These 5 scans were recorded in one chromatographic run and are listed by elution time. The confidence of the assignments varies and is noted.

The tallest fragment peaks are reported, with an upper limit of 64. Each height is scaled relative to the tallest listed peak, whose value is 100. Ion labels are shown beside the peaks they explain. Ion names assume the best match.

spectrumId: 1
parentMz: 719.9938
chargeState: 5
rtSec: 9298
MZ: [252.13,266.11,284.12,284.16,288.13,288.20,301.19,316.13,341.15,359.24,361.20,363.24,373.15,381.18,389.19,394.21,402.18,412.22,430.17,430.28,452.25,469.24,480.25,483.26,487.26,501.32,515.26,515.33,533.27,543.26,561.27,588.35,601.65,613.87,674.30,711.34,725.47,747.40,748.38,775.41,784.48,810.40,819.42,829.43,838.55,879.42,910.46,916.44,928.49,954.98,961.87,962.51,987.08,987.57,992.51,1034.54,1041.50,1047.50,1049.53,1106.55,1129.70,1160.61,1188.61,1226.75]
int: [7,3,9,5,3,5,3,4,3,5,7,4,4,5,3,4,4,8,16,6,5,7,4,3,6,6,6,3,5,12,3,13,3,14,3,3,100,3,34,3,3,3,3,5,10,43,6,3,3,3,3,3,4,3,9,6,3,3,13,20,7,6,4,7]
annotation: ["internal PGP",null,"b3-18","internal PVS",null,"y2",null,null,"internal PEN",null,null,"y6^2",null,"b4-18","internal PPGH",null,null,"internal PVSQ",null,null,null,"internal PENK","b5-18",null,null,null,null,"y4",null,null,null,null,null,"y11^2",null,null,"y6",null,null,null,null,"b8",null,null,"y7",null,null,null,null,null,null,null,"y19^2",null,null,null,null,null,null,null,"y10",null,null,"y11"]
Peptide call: ETAPVSQPENKPESKPGPVGPELPPGHIPIQVIR selected as M+1 - 0.60
Probable second peptide in the scan: EGFGGLMC(+57.02)SAAAIR (2+), giving y3 359.24, y4 430.28, y5 501.32, b6 561.27, y6 588.35, y7 748.38, y8 879.42, y9 992.51, y10 1049.53, y11 1106.55

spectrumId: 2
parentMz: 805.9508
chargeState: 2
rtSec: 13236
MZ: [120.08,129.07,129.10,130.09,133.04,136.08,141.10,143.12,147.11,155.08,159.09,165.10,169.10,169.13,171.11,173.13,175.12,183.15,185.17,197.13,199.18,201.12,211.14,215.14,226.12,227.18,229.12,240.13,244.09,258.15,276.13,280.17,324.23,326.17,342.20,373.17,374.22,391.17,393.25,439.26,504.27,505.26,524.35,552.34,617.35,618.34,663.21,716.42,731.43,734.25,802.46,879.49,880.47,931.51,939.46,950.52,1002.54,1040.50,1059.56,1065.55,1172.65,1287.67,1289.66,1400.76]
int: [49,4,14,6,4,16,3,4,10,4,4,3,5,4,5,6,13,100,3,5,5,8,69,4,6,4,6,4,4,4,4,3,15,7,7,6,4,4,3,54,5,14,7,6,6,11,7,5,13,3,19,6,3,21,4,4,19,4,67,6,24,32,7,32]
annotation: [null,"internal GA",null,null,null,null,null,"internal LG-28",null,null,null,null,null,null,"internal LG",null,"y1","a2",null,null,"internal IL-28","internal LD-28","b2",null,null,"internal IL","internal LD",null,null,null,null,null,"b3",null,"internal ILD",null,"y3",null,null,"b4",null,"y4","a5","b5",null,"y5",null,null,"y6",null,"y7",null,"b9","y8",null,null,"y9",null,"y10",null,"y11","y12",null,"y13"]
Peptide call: PILDLGAEALIMQAR - 0.99
Calculated mass: 1609.8862 Da | Protein match: Armadillo repeat-containing protein 6 (ARMC6, Q6NXE6) | Protein's organism: Homo sapiens

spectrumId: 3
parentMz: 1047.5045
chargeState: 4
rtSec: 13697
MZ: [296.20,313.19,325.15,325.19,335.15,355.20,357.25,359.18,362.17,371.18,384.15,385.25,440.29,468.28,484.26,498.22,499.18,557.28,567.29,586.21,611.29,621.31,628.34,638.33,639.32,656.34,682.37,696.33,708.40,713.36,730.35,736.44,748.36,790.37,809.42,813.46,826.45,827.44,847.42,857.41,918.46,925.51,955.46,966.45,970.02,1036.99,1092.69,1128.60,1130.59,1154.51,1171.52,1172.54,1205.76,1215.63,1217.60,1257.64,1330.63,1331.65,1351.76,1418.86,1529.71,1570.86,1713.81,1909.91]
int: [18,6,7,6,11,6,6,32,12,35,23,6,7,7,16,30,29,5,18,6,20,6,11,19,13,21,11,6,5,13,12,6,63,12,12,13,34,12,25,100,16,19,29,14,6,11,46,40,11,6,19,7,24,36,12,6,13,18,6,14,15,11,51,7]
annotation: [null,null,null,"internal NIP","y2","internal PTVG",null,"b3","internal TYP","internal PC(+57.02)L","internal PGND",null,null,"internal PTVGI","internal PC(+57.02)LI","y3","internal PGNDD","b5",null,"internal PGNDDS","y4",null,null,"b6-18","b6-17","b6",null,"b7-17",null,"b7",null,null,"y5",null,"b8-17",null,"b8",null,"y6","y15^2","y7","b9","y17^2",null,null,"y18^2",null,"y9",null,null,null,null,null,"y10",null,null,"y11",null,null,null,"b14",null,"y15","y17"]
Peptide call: MNIPTVGIVDTNC(+57.02)NPC(+57.02)LITYPVPGNDDSPLAVHLYC(+57.02)R selected as M+1 - 0.85
Calculated mass: 4184.9792 Da | Protein match: Small ribosomal subunit protein uS2m (MRPS2, Q9Y399) | Protein's organism: Homo sapiens

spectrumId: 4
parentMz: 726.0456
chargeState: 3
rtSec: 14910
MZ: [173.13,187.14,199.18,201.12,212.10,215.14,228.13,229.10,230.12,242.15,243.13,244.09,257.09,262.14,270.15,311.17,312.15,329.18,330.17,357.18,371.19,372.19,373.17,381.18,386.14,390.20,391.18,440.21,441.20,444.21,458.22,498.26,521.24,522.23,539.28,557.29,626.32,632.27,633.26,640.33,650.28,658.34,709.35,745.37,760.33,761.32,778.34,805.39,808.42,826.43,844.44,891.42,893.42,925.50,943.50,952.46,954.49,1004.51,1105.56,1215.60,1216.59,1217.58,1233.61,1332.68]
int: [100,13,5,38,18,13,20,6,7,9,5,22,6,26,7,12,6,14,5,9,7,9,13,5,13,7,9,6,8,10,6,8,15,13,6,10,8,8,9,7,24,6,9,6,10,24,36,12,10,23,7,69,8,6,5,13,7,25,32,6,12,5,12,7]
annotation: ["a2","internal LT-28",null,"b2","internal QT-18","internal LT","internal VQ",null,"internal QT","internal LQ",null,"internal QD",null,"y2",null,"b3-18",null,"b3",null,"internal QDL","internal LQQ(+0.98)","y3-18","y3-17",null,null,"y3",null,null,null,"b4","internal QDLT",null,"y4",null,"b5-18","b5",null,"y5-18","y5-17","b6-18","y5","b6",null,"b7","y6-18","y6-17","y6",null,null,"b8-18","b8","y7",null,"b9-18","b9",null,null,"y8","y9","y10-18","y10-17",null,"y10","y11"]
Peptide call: TVQDLTSVVQTLLQQ(+0.98)MQDK - 0.85; TVQDLTSVVQTLLQQMQ(+0.98)DK - 0.15
Calculated mass: 2175.1093 Da | Protein match: Heat shock factor-binding protein 1 (HSBP1, O75506) | Protein's organism: Homo sapiens

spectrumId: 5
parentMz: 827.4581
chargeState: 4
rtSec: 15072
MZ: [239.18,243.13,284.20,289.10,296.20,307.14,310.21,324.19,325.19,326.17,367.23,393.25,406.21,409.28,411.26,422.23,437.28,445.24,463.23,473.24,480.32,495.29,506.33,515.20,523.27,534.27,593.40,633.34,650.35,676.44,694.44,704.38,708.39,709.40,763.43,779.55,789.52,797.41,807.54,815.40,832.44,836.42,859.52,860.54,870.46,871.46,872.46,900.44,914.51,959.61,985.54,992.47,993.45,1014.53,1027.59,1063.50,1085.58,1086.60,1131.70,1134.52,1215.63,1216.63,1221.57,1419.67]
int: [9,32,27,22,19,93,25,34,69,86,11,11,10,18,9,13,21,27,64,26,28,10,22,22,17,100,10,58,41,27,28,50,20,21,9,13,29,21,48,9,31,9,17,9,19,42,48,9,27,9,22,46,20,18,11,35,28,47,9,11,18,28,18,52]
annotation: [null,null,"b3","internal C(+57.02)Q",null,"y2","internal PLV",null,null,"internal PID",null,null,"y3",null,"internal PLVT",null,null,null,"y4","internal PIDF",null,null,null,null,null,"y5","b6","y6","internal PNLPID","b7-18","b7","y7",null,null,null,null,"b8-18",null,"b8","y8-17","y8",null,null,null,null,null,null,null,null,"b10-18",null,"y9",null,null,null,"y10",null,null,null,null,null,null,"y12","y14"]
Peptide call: GLLPLVTILGLPNLPIDFPTSAAC(+57.02)QAVAGVC(+57.02)K selected as M+1 - 0.90
Calculated mass: 3304.7927 Da | Protein match: E3 ubiquitin-protein ligase HUWE1 (HUWE1, Q7Z6Z7) | Protein's organism: Homo sapiens

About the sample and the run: Sample species: Homo sapiens. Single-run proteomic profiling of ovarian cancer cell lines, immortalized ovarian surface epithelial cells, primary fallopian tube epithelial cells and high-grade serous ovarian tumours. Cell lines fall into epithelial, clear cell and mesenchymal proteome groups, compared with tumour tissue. Experimental condition: material: cell line; strain: HEYA8. Peptides were produced with trypsin as the protease. The fragments were produced by HCD.